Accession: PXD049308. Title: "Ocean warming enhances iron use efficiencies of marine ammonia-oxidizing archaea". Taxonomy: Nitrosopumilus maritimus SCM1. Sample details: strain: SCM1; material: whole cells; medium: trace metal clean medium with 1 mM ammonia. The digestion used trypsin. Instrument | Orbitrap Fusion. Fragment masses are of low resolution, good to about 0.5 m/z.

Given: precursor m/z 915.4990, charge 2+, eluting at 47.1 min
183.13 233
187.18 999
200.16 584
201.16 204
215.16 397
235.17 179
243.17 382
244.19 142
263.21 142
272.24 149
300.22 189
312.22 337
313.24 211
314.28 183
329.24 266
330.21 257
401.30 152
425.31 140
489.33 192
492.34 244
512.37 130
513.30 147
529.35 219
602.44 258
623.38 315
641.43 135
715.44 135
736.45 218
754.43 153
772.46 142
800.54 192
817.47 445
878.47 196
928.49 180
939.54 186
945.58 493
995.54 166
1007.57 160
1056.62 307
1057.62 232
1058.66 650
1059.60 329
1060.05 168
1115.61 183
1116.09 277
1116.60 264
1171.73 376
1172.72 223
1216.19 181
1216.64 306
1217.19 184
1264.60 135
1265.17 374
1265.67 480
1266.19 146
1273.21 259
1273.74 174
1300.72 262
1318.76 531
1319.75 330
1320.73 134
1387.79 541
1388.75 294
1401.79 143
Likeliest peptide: LESLSELLQSQLNVEK
Match confidence: 99%
Competing matches: n/a
Molecular formula: C79H136N20O29; Monoisotopic mass: 1828.9782 Da; Explained intensity: 39%; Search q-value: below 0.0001; Species: Nitrosopumilus maritimus; Measured neutral mass: 1828.983 Da
Assigned peaks:
183.13 233 n/a
187.18 999 n/a
200.16 584 n/a
201.16 204 n/a
215.16 397 a2
235.17 179 n/a
243.17 382 b2
244.19 142 n/a
263.21 142 n/a
272.24 149 n/a
300.22 189 n/a
312.22 337 b3-H2O
313.24 211 n/a
314.28 183 n/a
329.24 266 n/a
330.21 257 b3
401.30 152 n/a
425.31 140 b4-H2O
489.33 192 y4
492.34 244 n/a
512.37 130 b5-H2O
513.30 147 n/a
529.35 219 n/a
602.44 258 y5
623.38 315 n/a
641.43 135 b6-H2O
715.44 135 n/a
736.45 218 n/a
754.43 153 b7-H2O
772.46 142 b7
800.54 192 y7-NH3
817.47 445 y7
878.47 196 n/a
928.49 180 y8-NH3
939.54 186 n/a
945.58 493 y8
995.54 166 b9-H2O
1007.57 160 n/a
1056.62 307 n/a
1057.62 232 n/a
1058.66 650 y9
1059.60 329 y9 iso1
1060.05 168 n/a
1115.61 183 n/a
1116.09 277 n/a
1116.60 264 n/a
1171.73 376 y10
1172.72 223 y10 iso1
1216.19 181 n/a
1216.64 306 n/a
1217.19 184 n/a
1264.60 135 n/a
1265.17 374 n/a
1265.67 480 n/a
1266.19 146 n/a
1273.21 259 n/a
1273.74 174 n/a
1300.72 262 y11
1318.76 531 n/a
1319.75 330 n/a
1320.73 134 n/a
1387.79 541 y12
1388.75 294 y12 iso1
1401.79 143 n/a